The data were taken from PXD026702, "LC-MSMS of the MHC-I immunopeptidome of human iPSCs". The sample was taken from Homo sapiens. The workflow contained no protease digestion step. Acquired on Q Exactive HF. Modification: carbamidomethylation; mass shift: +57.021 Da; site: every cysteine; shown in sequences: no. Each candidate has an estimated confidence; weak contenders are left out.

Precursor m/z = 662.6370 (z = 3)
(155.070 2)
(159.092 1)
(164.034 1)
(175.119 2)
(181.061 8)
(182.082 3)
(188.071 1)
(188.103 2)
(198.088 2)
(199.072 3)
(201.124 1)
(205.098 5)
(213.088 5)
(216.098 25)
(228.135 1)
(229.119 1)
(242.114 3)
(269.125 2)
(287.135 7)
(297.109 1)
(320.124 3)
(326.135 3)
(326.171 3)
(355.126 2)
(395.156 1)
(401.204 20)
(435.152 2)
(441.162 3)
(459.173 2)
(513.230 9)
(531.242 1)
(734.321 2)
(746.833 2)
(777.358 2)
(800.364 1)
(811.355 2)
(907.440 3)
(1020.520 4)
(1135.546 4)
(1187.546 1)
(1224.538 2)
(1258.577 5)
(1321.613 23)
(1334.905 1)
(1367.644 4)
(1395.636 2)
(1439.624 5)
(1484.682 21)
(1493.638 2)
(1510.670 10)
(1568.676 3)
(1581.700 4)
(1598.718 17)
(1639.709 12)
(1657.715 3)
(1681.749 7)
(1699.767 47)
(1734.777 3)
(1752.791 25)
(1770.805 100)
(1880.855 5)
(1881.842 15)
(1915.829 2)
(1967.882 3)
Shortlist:
#1 SQATNYGEDLTRHHDEL | very strong
Calculated mass: 1984.8875 Da
Explained intensity: 70%
Cleavages seen: 9 of 16
Protein: Reticulocalbin-3 (RCN3, Q96D15)
Location: 312-328
Species: Homo sapiens
Order taken from the database: S1-Q2, G7-E8, T11-H13, H14-L17
Identified fragments: a2 188.103 | b2-18 198.088 | b2-17 199.072 | int DL-28 201.124 | b2 216.098 | int DL 229.119 | b3-18 269.125 | b3 287.135 | y4 513.230 | y7 907.440 | y8 1020.520 | y9 1135.546 | y11 1321.613 | y12 1484.682 | y13-17 1581.700 | y13 1598.718 | y14-18 1681.749 | y14 1699.767 | y15-18 1752.791 | y15 1770.805 | y16-18 1880.855 | y16-17 1881.842